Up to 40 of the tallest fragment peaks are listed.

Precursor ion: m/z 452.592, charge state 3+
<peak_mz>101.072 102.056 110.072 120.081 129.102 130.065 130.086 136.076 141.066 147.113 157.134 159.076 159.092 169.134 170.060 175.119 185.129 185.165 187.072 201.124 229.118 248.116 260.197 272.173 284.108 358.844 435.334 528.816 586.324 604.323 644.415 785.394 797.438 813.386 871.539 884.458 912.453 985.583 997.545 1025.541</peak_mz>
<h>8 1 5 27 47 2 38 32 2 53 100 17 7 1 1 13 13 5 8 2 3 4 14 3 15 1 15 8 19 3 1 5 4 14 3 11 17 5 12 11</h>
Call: ALDANNLREVLK (high)
Modifications: none
Chemical formula: C58H102N18O19
Calculated mass: 1354.7569 Da
Residues the ladder does not order: A1-L2, N6-L7, R8-V10
Identified fragments: 147.113 -> y1 | 260.197 -> y2 | 644.415 -> y5 | 871.539 -> y7 | 985.583 -> y8 | 528.816 -> y9++ | 586.324 -> y10++ | 185.129 -> b2 | 129.102 -> y1-H2O | 130.086 -> y1-NH3 | 157.134 -> a2 | 159.076 -> int(DA-CO) | 187.072 -> int(DA) | 201.124 -> int(LD-CO) | 229.118 -> int(LD) | 102.056 -> imm. E

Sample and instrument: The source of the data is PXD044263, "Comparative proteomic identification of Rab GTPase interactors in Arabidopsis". organism=Arabidopsis thaliana. Recorded for this sample: strain: Col-0; material: roots; treatment: naphthyl acetic acid; dose: 5 µM; time: 3 days after treatment (17 days growth); medium: 0.3x Murashige and Skoog, 1% sucrose, liquid; extract: anti-GFP co-immunoprecipitation of crosslinked microsomes. Protein digestion was performed with trypsin. Measurements were performed with Q Exactive as the instrument.